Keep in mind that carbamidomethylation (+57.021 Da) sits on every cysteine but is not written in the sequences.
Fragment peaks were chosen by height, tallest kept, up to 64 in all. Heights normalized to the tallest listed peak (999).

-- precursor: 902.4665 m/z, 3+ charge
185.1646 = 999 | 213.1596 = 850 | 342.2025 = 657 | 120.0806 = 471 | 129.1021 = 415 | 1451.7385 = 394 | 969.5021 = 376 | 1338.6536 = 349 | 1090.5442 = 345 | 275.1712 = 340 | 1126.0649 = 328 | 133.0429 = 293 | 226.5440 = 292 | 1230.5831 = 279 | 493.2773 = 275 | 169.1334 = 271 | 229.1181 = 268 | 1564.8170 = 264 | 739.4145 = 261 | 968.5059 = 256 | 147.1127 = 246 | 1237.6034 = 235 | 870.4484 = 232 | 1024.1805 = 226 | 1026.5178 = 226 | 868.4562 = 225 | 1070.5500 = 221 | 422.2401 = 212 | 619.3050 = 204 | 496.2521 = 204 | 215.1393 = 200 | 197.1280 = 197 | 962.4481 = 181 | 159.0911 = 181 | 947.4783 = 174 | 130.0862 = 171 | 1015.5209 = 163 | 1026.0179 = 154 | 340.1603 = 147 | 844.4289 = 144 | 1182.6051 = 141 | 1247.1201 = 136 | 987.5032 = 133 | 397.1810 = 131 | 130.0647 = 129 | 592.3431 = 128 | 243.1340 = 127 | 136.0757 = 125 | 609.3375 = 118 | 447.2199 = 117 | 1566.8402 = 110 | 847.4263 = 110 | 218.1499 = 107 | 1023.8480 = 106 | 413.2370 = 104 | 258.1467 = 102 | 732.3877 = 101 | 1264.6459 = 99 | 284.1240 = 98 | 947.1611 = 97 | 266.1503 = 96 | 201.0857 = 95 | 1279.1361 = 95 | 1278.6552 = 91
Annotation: 147.1127: y1+; 218.1499: y2+; 275.1712: y3+; 447.2199: y5+; 619.3050: y7+; 732.3877: y8+; 962.4481: y10+; 1090.5442: y11+; 1237.6034: y12+; 1338.6536: y13+; 1451.7385: y14+; 1564.8170: y15+; 968.5059: y19++; 1026.0179: y20++; 1126.0649: y22++; 1182.6051: y23++; 1247.1201: y24++; 213.1596: b2+; 342.2025: b3+; 987.5032: b18++; 129.1021: y1-H2O+; 130.0862: y1-NH3+; 258.1467: y3-NH3+; 185.1646: a2+; 197.1280: int(LT-H2O); 201.0857: int(AE); 215.1393: int(LT); 229.1181: int(VE); 243.1340: int(EL); 413.2370: int(VELA); 120.0806: imm. F; 1026.5178: y20++ iso1
What it could be:
#1 IVELAEDGQSVILTFKDDITAGDGAK [99%]
PTMs: none
Calculated monoisotopic mass: 2704.3807 Da
Mass error: -1.1 ppm
Cleavages seen: 17 of 25
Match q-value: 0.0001
From protein: Phosphoribosylaminoimidazole-succinocarboxamide synthase (purC, H9UD56)
Taxon: Fervidobacterium pennivorans
Observed mass: 2704.378 Da

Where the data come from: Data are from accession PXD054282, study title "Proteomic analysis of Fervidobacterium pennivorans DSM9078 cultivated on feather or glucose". The origin of the sample is Fervidobacterium pennivorans DSM 9078. Sample details: strain: DSM 9078; genome: CP003260. Digested with trypsin. Recorded on Orbitrap Exploris 480.